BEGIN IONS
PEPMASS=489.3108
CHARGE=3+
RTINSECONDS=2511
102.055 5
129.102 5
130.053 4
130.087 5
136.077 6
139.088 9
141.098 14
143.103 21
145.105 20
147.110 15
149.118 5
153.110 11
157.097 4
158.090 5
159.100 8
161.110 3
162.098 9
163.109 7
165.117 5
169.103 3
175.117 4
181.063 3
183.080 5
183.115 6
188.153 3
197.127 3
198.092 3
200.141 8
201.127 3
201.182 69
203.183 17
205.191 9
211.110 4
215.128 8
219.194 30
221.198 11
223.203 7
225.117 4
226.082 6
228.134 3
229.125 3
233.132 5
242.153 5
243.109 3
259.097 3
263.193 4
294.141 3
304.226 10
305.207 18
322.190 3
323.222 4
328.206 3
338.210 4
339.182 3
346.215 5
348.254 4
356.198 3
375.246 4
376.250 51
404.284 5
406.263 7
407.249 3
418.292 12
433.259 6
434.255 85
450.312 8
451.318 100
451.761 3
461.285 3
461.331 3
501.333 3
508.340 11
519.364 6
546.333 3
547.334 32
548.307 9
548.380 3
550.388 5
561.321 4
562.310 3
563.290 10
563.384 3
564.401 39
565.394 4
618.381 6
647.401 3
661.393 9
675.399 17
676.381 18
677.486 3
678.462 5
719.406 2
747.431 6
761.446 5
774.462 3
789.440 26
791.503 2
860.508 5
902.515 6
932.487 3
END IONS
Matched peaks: 451.318 = y1, 564.401 = y2, 677.486 = y3, 434.255 = b1, 547.334 = b2, 675.399 = b3, 789.440 = b4, 902.515 = b5, 406.263 = a1, 647.401 = a3, 761.446 = a4, 102.055 = Imm-E
Interpretation: [+304.2054]-ELQNLLK[+304.2054]
Est. probability: 0.95
Molecular formula: C52[13C]14H116N16[15N]2O18
Calculated mass: 1464.9125 Da
Error: -1.3 ppm
Explained intensity: 33%
Cleavages seen: 6 of 6
Stretches of unproven order: none

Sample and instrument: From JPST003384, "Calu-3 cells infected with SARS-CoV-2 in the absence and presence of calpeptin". This one is from Homo sapiens. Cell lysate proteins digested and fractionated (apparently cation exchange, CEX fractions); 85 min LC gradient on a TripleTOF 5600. Digest: trypsin. The instrument used was TripleTOF 5600.